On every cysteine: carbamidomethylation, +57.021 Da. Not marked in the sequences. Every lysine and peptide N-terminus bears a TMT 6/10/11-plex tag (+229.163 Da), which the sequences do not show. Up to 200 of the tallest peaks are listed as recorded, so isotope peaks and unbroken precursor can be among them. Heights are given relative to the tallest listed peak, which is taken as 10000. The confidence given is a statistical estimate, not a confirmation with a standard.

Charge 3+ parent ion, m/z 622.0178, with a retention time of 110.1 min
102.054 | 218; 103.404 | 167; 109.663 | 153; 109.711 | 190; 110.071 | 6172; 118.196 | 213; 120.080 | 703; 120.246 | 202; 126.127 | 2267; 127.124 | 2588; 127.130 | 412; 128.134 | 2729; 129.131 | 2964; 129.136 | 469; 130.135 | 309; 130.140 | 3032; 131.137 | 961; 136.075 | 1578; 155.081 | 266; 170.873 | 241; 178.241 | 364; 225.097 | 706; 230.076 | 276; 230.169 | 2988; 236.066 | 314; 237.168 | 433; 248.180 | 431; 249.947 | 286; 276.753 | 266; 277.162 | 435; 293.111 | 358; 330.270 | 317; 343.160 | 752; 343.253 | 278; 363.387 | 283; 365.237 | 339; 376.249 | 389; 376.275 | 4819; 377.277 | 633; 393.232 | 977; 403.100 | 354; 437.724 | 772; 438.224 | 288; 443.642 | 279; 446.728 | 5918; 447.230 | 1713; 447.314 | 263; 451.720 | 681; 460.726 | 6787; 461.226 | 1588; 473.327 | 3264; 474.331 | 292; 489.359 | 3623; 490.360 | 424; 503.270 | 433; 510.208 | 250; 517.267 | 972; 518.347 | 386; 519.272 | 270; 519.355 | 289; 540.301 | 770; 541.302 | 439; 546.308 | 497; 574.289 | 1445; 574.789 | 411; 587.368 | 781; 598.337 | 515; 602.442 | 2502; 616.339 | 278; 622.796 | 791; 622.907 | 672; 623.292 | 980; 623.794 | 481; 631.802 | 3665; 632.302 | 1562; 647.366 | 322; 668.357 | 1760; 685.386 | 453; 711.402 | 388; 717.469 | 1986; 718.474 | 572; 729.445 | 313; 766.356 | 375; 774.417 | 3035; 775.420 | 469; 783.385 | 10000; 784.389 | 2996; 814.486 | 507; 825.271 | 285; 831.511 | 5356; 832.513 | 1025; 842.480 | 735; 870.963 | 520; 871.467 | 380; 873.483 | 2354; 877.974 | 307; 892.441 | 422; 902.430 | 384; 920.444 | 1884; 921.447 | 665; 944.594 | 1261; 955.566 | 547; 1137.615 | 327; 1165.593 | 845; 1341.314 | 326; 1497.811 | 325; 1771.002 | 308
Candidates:
* YFQDHINDIIK [0.99]
Chemical formula: C81[13C]8H136N18[15N]2O23
Mass error: +1.0 ppm
Intensity explained: 70%
Backbone bonds with an ion: 10 of 10
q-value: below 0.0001
Protein match: IQ motif containing GTPase activating protein 1 (IQGAP1, A0ABI7Y4J9)
Protein positions: 831-841
Organism: Felis catus
Observed mass: 1863.032 Da
Order not shown by the fragments: none
Annotation: 110.071 imm. H, 120.080 imm. F, 126.127 reporter, 127.124 reporter, 127.130 reporter, 128.134 reporter, 129.131 reporter, 129.136 reporter, 130.135 reporter, 130.140 reporter, 131.137 reporter, 136.075 imm. Y, 230.076 internal ND, 230.169 whole tag, 343.160 internal IND, 365.237 a1, 376.275 y1, 377.277 y1 isotope, 393.232 b1, 451.720 b5-H2O 2+, 460.726 b5 2+, 461.226 b5 2+ isotope, 489.359 y2, 490.360 y2 isotope, 517.267 b6 2+, 540.301 b2, 541.302 b2 isotope, 574.289 b7 2+, 574.789 b7 2+ isotope, 602.442 y3, 616.339 precursor-NH3 3+, 631.802 b8 2+, 632.302 b8 2+ isotope, 668.357 b3, 717.469 y4, 718.474 y4 isotope, 766.356 b4-NH3, 783.385 b4, 784.389 b4 isotope, 814.486 y5-NH3, 831.511 y5, 832.513 y5 isotope, 902.430 b5-H2O, 920.444 b5, 921.447 b5 isotope, 944.594 y6
Probably co-isolated: TQSLDVYELNPK [z=3] - 473.327 y2, 546.308 b3, 587.368 y3, 774.417 b5, 873.483 b6, 1165.593 b8

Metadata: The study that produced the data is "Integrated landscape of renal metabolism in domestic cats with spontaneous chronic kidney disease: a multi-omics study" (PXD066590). Organism of origin: Felis catus. Conditions of this sample: material: kidney cortex. For digestion, trypsin was used. Mass spectrometer used: Orbitrap Fusion Lumos.